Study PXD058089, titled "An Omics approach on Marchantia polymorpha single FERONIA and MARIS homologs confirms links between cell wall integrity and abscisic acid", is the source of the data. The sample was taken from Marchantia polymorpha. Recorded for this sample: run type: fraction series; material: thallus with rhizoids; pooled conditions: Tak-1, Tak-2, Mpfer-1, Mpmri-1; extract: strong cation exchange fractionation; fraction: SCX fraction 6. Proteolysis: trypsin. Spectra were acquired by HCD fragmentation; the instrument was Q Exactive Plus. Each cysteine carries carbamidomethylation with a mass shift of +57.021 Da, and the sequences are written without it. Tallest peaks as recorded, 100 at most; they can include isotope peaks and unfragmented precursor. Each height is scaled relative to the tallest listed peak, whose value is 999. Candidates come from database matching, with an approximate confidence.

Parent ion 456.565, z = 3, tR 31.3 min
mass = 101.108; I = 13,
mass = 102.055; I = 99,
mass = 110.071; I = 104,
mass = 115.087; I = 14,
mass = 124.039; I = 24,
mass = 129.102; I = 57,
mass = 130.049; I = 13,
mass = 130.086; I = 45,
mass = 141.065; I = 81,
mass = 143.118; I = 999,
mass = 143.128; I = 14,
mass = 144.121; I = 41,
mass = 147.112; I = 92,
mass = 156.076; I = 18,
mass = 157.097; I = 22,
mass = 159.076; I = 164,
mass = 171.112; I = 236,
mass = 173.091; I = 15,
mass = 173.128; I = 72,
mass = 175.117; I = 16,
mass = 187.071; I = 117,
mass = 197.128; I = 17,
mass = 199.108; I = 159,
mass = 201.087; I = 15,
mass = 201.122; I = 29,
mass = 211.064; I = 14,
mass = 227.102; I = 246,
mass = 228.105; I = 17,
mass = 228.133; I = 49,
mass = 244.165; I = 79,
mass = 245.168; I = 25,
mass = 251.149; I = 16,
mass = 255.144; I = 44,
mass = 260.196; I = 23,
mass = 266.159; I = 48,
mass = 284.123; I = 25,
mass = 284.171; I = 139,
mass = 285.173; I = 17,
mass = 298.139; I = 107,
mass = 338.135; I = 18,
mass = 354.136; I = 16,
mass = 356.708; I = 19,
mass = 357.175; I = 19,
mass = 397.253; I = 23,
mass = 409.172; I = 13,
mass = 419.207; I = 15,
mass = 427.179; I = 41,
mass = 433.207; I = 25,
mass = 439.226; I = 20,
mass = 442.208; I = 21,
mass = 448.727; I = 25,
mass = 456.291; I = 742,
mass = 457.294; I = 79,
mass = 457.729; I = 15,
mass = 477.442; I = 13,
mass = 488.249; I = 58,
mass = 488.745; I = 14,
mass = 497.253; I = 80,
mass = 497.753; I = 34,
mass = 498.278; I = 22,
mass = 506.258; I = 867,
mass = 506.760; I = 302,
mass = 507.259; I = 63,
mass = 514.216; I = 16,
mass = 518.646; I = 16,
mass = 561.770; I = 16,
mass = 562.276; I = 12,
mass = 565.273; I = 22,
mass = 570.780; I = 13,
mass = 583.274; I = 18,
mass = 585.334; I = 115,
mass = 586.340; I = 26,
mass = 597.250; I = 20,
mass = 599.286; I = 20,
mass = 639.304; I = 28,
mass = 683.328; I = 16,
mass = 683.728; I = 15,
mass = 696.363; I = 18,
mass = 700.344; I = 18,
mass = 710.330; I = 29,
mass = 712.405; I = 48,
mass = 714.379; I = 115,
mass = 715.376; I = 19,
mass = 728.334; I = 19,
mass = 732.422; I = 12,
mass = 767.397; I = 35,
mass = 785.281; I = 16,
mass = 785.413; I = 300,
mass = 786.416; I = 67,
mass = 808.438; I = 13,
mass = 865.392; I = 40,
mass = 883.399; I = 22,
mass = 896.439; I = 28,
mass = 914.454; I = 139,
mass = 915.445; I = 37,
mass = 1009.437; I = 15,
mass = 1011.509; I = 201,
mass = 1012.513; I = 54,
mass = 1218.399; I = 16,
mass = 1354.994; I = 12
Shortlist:
#1 AVGEPEAESTLHK (almost certain)
PTMs: none | Theoretical neutral mass: 1366.6729 Da | Protein: 5-oxoprolinase (AXG93_4666s1210, A0A176W262) | Taxon: Marchantia polymorpha
Marked peaks:
mz,ion
143.118,a2
506.258,y9^2
506.760,y9^2 M+1
785.413,y7
227.102,int(EP)
171.112,b2
1011.509,y9
159.076,int(GE-CO)
199.108,int(EP-CO)
284.171,y2
914.454,y8
187.071,int(GE)
585.334,y5
714.379,y6
298.139,int(PEA)
110.071,imm H
102.055,imm E
147.112,y1
497.253,y9-H2O^2
786.416,y7 M+1
507.259,y9^2 M+2
129.102,y1-H2O
1012.513,y9 M+1
228.133,b3
266.159,y2-H2O
130.086,y1-NH3
427.179,int(EPEA)
144.121,a2 M+1
767.397,y7-H2O
497.753,y9-H2O^2 M+1
896.439,y8-H2O
586.340,y5 M+1
284.123,int(GEP)
448.727,y8-H2O^2
397.253,y3
157.097,int(VG)
439.226,int(STLH)
599.286,y11^2
715.376,y6 M+1
357.175,b4
696.363,y6-H2O
583.274,b6
285.173,y2 M+1
228.105,int(EP) M+1
514.216,int(PEAES)
561.770,y10-H2O^2
251.149,int(LH)
173.091,int(EA-CO)
201.087,int(EA)
570.780,y10^2
101.108,imm K
562.276,y10-H2O^2 M+1